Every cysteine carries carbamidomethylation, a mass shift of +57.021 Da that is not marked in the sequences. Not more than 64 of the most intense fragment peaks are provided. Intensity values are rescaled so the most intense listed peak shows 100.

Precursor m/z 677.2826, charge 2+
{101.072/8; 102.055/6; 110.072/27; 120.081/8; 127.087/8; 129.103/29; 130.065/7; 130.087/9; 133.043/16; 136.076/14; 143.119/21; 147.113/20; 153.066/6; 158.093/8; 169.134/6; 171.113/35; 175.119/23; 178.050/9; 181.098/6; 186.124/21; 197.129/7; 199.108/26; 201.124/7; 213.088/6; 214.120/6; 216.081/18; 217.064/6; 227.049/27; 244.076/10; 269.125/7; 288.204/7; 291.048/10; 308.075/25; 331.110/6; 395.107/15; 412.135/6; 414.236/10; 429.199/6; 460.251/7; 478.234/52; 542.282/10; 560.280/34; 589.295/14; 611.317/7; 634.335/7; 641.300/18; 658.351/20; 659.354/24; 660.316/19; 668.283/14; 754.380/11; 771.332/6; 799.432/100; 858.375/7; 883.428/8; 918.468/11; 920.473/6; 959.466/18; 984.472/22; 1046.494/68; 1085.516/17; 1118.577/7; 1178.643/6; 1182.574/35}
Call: CM(ox)SCPLERDGI (confidence 0.99)
Elemental formula: C52H88N16O20S3
Calculated monoisotopic mass: 1352.5523 Da
Explained intensity: 33%
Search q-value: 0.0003
Annotated peaks: 799.432 y7, 1046.494 y9, 171.113 y2-H2O, 308.075 b2, 959.466 y8, 133.043 a1, 395.107 b3, 589.295 y5, 668.283 p-H2O 2+, 244.076 b2-CH4SO, 460.251 y4, 611.317 int PLERD, 331.110 b3-CH4SO, 102.055 imm. E

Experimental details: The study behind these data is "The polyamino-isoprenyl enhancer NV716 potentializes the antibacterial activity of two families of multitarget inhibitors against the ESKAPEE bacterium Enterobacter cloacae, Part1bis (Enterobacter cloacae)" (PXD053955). Species of origin: Enterobacter cloacae. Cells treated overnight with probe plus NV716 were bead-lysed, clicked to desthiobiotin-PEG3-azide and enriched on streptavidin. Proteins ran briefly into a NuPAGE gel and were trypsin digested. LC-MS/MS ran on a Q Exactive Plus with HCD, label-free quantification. Recorded for this sample: strain: ATCC 23355; material: cell lysate; extract: streptavidin enrichment of click-labelled proteins. Digestion was done with trypsin. The mass spectrometer used for acquisition was Q Exactive Plus. Fragment peaks have been charge-reduced to 1+ wherever their charge could be determined.